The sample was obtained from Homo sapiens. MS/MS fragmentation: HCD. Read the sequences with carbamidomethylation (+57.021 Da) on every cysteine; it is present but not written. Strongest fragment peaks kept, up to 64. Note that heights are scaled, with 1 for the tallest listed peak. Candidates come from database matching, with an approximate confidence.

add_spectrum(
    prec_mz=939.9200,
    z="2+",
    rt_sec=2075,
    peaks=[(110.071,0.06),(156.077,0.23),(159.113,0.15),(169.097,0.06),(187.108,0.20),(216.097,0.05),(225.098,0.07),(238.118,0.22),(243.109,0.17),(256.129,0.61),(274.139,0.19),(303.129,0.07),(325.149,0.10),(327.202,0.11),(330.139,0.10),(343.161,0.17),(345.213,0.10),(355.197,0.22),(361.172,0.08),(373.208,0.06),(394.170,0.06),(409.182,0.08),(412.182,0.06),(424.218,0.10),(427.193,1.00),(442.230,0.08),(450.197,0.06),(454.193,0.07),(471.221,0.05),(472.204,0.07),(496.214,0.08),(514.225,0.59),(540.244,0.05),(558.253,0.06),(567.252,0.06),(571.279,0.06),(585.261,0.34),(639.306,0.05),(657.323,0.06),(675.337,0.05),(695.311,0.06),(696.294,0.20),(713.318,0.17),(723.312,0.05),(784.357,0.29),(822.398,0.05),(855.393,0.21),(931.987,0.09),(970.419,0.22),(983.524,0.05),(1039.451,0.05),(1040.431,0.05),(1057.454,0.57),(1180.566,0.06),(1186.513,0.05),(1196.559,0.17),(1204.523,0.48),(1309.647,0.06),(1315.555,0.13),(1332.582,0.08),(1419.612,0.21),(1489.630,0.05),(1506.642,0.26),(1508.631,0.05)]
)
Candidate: VSSVSSQFSDAAQASPSSH
Assignment confidence: 90%
Chemical formula: C77H119N23O32; Bond coverage: 17 of 18; From protein: Receptor-type tyrosine-protein phosphatase-like N (PTPRN, Q16849); Species: Homo sapiens; Residues whose order the peaks leave open: V1-S2
Peak assignments:
- 156.077: y1+ +H
- 243.109: y2+ +S
- 330.139: y3+ +S
- 427.193: y4+ +P
- 514.225: y5+ +S
- 585.261: y6+ +A
- 713.318: y7+ +Q
- 784.357: y8+ +A
- 855.393: y9+ +A
- 970.419: y10+ +D
- 1057.454: y11+ +S
- 1204.523: y12+ +F
- 1332.582: y13+ +Q
- 1419.612: y14+ +S
- 1506.642: y15+ +S
- 187.108: b2+ +VS
- 274.139: b3+ +S
- 373.208: b4+ +V
- 822.398: b8+
- 225.098: y2-H2O+
- 409.182: y4-H2O+
- 496.214: y5-H2O+
- 567.252: y6-H2O+
- 695.311: y7-H2O+
- 696.294: y7-NH3+
- 1039.451: y11-H2O+
- 1040.431: y11-NH3+
- 1186.513: y12-H2O+
- 1315.555: y13-NH3+
- 1489.630: y15-NH3+
- 169.097: b2-H2O+
- 256.129: b3-H2O+
- 355.197: b4-H2O+
- 442.230: b5-H2O+
- 657.323: b7-H2O+
- 159.113: a2+
- 345.213: a4+
- 216.097: SQ internal
- 303.129: SSQ internal
- 343.161: ASPS internal
- 361.172: SSVS internal
- 450.197: SSQF internal
- 110.071: imm(H)